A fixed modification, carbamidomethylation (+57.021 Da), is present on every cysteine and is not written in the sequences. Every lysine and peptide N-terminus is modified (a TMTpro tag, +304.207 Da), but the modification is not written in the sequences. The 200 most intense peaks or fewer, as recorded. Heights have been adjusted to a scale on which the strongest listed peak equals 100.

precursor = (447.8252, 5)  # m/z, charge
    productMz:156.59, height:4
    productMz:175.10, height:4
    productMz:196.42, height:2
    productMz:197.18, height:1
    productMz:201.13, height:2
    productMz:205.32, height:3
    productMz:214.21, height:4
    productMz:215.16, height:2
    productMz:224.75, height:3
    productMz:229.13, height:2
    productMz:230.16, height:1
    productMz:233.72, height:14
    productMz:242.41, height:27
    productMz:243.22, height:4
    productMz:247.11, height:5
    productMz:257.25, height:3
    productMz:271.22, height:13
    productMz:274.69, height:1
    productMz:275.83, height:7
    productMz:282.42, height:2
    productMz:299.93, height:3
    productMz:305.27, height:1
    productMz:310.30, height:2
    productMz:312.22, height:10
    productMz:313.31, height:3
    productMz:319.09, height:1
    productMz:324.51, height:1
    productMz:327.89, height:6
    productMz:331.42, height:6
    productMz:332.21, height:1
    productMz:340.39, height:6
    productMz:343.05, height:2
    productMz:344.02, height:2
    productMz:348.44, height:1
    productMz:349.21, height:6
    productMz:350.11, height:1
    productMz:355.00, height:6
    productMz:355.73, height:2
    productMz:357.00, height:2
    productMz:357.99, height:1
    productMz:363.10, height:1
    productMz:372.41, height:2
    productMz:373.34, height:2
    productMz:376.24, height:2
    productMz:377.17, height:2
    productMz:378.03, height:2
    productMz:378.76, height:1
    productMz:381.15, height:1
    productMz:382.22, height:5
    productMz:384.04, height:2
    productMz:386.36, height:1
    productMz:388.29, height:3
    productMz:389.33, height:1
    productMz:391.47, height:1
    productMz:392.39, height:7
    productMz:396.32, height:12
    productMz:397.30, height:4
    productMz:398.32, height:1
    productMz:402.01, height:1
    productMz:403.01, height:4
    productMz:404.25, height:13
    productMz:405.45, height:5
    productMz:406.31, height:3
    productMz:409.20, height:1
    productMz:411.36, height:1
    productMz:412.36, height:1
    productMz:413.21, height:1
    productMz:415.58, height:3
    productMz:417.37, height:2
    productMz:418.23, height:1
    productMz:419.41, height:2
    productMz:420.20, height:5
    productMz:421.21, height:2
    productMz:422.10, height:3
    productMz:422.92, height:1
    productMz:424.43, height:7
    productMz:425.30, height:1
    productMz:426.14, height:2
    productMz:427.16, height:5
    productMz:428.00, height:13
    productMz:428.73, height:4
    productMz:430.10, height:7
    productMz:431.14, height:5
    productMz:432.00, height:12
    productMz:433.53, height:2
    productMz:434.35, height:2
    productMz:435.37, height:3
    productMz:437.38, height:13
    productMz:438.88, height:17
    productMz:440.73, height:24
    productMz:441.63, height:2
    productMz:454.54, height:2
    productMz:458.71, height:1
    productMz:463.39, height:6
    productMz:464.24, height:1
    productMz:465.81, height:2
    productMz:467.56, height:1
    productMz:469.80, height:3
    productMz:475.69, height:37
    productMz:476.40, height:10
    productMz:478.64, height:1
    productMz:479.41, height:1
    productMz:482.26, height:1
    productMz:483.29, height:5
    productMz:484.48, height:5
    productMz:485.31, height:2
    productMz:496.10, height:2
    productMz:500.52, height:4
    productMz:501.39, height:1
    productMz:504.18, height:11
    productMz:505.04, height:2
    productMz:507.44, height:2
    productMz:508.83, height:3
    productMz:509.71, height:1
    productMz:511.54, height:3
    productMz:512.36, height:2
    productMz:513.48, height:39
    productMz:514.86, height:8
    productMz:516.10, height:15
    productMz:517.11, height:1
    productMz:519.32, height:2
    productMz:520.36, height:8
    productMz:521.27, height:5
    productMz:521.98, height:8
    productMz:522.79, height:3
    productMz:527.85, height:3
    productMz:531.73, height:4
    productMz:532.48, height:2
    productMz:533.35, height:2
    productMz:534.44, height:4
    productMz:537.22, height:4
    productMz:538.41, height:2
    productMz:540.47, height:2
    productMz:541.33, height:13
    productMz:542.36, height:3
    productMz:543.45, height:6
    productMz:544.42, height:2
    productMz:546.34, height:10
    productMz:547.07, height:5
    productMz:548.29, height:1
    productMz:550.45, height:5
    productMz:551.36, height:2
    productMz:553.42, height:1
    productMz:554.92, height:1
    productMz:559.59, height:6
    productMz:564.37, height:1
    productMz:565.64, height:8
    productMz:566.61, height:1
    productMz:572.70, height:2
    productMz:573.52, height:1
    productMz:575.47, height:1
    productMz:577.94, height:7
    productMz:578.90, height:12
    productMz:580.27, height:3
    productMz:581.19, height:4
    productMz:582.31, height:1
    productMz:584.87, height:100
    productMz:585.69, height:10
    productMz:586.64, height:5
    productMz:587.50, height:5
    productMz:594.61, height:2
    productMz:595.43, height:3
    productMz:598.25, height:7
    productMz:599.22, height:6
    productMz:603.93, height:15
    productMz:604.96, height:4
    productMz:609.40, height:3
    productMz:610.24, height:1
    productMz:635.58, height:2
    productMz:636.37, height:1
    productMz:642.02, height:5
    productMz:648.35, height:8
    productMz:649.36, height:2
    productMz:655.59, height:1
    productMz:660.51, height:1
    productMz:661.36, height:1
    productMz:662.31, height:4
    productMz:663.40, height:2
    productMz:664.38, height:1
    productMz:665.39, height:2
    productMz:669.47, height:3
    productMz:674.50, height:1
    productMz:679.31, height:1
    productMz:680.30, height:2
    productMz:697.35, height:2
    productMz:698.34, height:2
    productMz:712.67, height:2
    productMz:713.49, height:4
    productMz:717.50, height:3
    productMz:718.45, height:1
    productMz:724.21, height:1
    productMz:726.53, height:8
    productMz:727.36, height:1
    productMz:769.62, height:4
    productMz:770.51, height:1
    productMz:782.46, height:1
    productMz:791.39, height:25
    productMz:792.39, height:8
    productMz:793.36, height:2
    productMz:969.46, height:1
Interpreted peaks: 175.10: y1+, 312.22: y2+, 426.14: y3+, 483.29: y4+, 242.41: y4++, 598.25: y5+, 697.35: y6+, 603.93: y11++, 791.39: y14++, 404.25: b1+, 541.33: b2+, 271.22: b2++, 584.87: b13+++, 513.48: a2+, 542.36: b2+ M+1
Ranked matches:
  VHLEN[Deamidated]MGSHDIVDGNHR (prob. 0.75)
Measured neutral mass: 2234.090 Da

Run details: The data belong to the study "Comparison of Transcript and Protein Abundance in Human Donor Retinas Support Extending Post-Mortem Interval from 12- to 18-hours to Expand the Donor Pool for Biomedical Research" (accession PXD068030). Species of origin: Homo sapiens. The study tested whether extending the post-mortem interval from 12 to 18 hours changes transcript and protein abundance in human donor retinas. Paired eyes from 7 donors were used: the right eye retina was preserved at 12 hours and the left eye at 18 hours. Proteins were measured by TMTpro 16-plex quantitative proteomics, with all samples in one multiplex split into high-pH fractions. The enzyme used for digestion was trypsin. Instrument used: Orbitrap Eclipse. Fragmentation used: CID. Fragment masses are of low resolution, good to about 0.5 m/z.